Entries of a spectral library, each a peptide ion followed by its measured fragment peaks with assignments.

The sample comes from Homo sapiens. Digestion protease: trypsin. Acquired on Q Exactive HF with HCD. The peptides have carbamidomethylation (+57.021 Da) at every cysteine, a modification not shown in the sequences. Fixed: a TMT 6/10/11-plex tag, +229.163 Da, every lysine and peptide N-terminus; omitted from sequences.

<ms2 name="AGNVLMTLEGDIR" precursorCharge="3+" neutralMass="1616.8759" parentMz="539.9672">
<peak_mz>110.071 112.112 120.081 136.076 146.096 156.113 158.092 160.079 169.134 175.119 187.144 197.128 201.123 208.467 215.085 215.139 230.170 230.176 233.095 243.134 259.180 263.139 271.176 288.203 301.207 302.098 328.169 329.238 358.229 376.276 384.296 428.307 444.277 460.251 471.267 472.272 489.360 515.337 518.833 531.822 543.345 571.340 589.294 602.444 630.363 654.401 656.431 660.340 676.401 684.424 702.378 705.378 722.404 793.428 803.425 815.465 882.539 898.502 904.508 908.518 916.452 924.544 925.545 934.465</peak_mz>
<intensity>4 4 26 10 40 8 7 4 5 38 14 4 5 10 7 5 33 10 4 4 18 4 11 100 6 5 5 6 11 23 7 12 20 10 5 100 9 11 27 21 56 81 16 5 6 9 6 4 5 34 7 5 5 7 14 5 22 6 4 20 4 4 10 10</intensity>
<ann>"" "" "" "" "" "" "y1-NH3" "" "" "y1" "TL-CO internal" "TL-H2O internal" "" "" "MT-H2O internal" "TL internal" "intact tag" "" "MT internal" "LE internal" "" "" "y2-NH3" "y2" "b1" "EGD internal" "" "" "b2" "" "" "" "a3" "y4" "" "b3" "" "" "" "" "a4" "b4" "y5" "" "" "" "a5" "" "" "b5" "y6" "" "" "" "y7" "b6" "" "b7-H2O" "" "" "y8-H2O" "" "" "y8"</ann>
</ms2>
Confidence: secure